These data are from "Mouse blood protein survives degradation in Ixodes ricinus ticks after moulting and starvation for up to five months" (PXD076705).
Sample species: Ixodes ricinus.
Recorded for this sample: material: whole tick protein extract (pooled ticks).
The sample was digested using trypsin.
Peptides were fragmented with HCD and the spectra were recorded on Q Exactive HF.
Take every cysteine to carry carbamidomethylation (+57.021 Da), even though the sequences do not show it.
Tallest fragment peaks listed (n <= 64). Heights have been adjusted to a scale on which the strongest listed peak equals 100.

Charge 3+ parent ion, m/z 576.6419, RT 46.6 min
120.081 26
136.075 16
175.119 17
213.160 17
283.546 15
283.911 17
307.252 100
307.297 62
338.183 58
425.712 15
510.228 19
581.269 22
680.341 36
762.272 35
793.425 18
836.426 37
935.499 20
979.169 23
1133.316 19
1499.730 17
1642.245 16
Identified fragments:
136.075,imm. Y
175.119,y1
213.160,int. VL
338.183,y2
510.228,y4
581.269,y5
680.341,y6
793.425,y7
836.426,b8
935.499,b9
Possible identities:
1. VHAQTLADVLVAGDYR 90%
Mods: none
Formula: C76H122N22O24
Monoisotopic mass: 1726.9002 Da
Error: +2.1 ppm
Share of listed intensity explained: 43%
Measured neutral mass: 1726.904 Da
Order taken from the database: V1-D8, G13-D14